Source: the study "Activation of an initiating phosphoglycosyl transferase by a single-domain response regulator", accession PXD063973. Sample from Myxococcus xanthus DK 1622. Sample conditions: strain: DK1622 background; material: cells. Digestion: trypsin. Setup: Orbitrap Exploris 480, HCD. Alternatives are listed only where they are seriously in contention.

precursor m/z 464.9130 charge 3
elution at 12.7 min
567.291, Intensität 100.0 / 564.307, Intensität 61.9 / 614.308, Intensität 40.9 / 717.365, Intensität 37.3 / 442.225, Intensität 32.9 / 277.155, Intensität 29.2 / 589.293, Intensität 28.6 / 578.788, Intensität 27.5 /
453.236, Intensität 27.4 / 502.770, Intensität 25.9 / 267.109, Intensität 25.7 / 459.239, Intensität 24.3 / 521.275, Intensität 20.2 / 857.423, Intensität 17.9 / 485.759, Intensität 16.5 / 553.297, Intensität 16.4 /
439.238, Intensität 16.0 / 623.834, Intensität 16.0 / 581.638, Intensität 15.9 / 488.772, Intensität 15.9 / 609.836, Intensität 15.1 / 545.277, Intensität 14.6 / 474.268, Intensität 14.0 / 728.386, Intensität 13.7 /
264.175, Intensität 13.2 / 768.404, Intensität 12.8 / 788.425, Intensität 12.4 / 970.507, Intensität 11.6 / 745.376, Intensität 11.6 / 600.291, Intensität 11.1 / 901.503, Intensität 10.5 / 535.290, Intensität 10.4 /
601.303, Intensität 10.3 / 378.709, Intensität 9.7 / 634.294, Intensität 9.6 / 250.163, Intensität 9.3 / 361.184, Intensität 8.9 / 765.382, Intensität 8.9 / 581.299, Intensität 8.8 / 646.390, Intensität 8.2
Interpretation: YLEKPHHVEIQ
How sure: confident
Chemical formula: C64H97N17O18
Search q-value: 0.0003
Protein's organism: Myxococcus xanthus
Observed mass: 1391.717 Da
Peptide ends: one end was not made by the enzyme
Interpreted peaks:
ion	m/z
b2	277.155
b7++	453.236
p-NH3+++	459.239
y8-NH3++	485.759
b8++	502.770
b9++	567.291
internal PHHVE	600.291
b10++	623.834
b6	768.404
y8-NH3	970.507